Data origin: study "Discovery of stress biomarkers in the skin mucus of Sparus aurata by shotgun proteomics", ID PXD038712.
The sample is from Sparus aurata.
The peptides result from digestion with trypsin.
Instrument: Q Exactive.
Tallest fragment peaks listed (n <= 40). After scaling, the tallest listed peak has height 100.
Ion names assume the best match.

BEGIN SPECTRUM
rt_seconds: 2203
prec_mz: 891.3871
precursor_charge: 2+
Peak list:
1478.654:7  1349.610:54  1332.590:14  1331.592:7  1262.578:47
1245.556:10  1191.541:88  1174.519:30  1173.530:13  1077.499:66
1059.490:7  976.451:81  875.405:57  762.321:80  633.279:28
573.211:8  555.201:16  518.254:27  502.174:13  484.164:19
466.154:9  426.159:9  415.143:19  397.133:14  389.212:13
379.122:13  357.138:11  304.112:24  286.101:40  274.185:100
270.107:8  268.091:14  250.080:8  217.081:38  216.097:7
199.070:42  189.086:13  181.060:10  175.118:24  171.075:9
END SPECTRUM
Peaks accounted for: 175.118 y1; 274.185 y2; 389.212 y3; 518.254 y4; 633.279 y5; 762.321 y6; 875.405 y7; 976.451 y8; 1077.499 y9; 1191.541 y10; 1262.578 y11; 1349.610 y12; 1478.654 y13; 217.081 b2; 304.112 b3; 1059.490 y9-H2O; 1173.530 y10-H2O; 1174.519 y10-NH3; 1245.556 y11-NH3; 1331.592 y12-H2O; 1332.590 y12-NH3; 199.070 b2-H2O; 286.101 b3-H2O; 415.143 b4-H2O; 502.174 b5-H2O; 573.211 b6-H2O; 189.086 a2; 216.097 int(NT)
Match: ESSESANTTIEDEDVR
Match confidence: very strong, 99%
PTMs: none | Chemical formula: C69H112N20O35 | Calculated mass: 1780.7599 Da | Precursor error: -0.1 ppm | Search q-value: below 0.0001 | Species: Sparus aurata | Order not fixed by the main ion series: E1-S2